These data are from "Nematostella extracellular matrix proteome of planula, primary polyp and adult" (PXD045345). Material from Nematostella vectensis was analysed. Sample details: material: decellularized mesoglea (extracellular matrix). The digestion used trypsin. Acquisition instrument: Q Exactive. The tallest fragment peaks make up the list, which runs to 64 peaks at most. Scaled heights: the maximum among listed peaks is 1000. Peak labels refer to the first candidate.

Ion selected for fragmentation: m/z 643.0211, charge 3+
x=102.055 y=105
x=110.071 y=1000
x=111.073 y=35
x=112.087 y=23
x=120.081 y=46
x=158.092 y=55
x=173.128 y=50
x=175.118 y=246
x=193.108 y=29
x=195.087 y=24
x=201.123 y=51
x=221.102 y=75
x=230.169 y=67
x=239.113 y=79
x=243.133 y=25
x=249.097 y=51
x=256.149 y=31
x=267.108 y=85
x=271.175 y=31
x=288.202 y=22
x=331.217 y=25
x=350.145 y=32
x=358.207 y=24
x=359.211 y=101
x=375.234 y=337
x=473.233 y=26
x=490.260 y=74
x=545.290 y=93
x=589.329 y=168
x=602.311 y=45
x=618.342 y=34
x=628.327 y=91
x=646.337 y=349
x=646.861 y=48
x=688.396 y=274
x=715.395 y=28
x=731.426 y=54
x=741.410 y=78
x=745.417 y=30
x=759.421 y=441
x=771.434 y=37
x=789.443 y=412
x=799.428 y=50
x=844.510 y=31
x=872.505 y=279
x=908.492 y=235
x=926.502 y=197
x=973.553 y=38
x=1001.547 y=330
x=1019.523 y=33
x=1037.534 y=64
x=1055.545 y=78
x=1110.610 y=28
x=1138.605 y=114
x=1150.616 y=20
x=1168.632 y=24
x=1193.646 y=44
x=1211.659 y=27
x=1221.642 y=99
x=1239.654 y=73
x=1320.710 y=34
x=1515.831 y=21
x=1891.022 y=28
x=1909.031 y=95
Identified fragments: y1 +R (175.118), y2 +L (288.202), y3 +S (375.234), y4 +D (490.260), y5 +V (589.329), y6 +V (688.396), y7 +T (789.443), y8 +H (926.502), y9 +E (1055.545), y10 +L (1168.632), b1 +[+229.1629]-E (359.211), b2 +W (545.290), b3 +T (646.337), b4 +L (759.421), b5 +L (872.505), b6 +E (1001.547), b7 +H (1138.605), b8 +T (1239.654), y1-NH3 (158.092), y2-NH3 (271.175), y3-NH3 (358.207), y4-NH3 (473.233), y7-H2O (771.434), y8-H2O (908.492), y9-H2O (1037.534), y10-H2O (1150.616), b3-H2O (628.327), b4-H2O (741.410), b8-H2O (1221.642), b9-H2O (1320.710), a1 (331.217), a3 (618.342), a4 (731.426), a5 (844.510), a6 (973.553), a7 (1110.610), a8 (1211.659), internal TV-CO (173.128), internal TV (201.123), internal HT-H2O (221.102), internal HT (239.113), internal LE (243.133), internal EH-H2O (249.097), internal EH (267.108), imm(E) (102.055), imm(H) (110.071), imm(R-NH3) (112.087), cleaved tag (230.169), imm(H) iso1 (111.073)
Best match: [+229.1629]-EWTLLEHTVVDSLR
Probability correct: 99%
Modifications: a TMT 6/10/11-plex tag on the N-terminus
Formula: C84[13C]4H140N21[15N]O26
Monoisotopic mass: 1926.0414 Da
From protein: Exportin-4 (NEMVEDRAFT_v1g40746, A7SX43)
Protein positions: 58-71
Species: Nematostella vectensis
Residues the ladder does not order: none